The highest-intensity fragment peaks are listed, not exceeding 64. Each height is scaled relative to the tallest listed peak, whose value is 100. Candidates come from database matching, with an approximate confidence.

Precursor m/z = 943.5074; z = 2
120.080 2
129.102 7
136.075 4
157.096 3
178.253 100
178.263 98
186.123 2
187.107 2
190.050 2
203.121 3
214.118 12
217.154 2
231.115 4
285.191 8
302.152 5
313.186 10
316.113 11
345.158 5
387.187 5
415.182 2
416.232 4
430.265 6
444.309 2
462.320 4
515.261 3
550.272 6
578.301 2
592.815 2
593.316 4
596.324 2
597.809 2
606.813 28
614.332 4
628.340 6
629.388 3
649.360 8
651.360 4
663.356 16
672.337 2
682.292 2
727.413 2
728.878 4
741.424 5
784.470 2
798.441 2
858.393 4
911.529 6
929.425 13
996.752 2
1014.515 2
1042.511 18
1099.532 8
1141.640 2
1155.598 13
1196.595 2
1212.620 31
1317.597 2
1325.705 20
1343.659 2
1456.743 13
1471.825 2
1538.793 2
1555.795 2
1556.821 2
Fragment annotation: internal-VGG at 214.118, y2 at 217.154, internal-GLM at 302.152, y4-H2O at 313.186, b3 at 316.113, internal-MVGG at 345.158, a4 at 387.187, b4 at 415.182, y5 at 430.265, b12 2+ at 578.301, b13-H2O 2+ at 597.809, b13 2+ at 606.813, b14 2+ at 663.356, y16-H2O 2+ at 727.413, b15 2+ at 728.878, b9 at 858.393, b10 at 929.425, a11 at 1014.515, b11 at 1042.511, b12 at 1155.598, b13 at 1212.620, b14 at 1325.705, b15 at 1456.743, y16 at 1471.825, b16-NH3 at 1538.793
Assignment: AEDVGSNKGAIIGLMVGGVV
Estimated confidence: firm
Other candidates: -
Molecular formula: C81H140N22O27S | Mass error: +1.2 ppm | Explained intensity: 41% | Precursor neutral mass: 1885.000 Da

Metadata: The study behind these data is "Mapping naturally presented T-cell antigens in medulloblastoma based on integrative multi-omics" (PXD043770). Species sampled: Homo sapiens. Data were acquired on peptides that had not been treated with a protease. MS/MS on Orbitrap Fusion Lumos, fragmentation by HCD.